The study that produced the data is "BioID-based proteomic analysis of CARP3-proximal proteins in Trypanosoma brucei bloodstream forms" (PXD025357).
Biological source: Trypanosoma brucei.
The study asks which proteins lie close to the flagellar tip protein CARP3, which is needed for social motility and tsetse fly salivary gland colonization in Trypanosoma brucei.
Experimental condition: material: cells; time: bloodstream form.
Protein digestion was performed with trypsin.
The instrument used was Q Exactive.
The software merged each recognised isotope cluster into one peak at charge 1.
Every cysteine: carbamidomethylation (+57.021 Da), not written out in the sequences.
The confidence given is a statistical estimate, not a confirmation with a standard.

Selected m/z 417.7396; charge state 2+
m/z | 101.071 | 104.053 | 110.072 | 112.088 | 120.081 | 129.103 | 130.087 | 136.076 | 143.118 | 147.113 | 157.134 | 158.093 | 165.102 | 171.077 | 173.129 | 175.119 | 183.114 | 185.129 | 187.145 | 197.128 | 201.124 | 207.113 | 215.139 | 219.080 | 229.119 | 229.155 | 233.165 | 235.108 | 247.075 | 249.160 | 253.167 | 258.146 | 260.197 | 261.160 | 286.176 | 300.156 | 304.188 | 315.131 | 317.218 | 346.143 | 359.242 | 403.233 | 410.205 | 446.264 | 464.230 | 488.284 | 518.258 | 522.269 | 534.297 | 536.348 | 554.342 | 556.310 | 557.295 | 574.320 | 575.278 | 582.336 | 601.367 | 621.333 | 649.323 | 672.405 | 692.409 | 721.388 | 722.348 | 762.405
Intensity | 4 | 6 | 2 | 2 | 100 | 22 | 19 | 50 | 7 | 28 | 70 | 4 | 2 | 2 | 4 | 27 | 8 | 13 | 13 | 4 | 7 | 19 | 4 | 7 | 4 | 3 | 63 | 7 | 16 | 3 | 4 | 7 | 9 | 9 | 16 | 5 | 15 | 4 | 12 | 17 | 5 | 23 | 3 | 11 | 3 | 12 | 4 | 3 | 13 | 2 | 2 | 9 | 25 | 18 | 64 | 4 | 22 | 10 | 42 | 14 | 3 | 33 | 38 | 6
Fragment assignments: y_1 (147.113), y_2 (260.197), y_3 (317.218), y_4 (446.264), y_5 (574.320), y_6 (721.388), b_2 (261.160), b_4 (518.258), b_5 (575.278), y_1-18 (129.103), y_1-17 (130.087), y_5-18 (556.310), y_5-17 (557.295), a_2 (233.165), int. EGL (300.156), int. QEG (315.131), immonium Q (101.071), immonium F (120.081)
Proposed peptide: LFQEGLK
Posterior probability: 99%
Alternatives: n/a
Elemental formula: C39H63N9O11 | Theoretical neutral mass: 833.4647 Da | Cleavages seen: 6 of 6 | Taxon: Trypanosoma brucei | Precursor neutral mass: 833.465 Da | Stretches of unproven order: none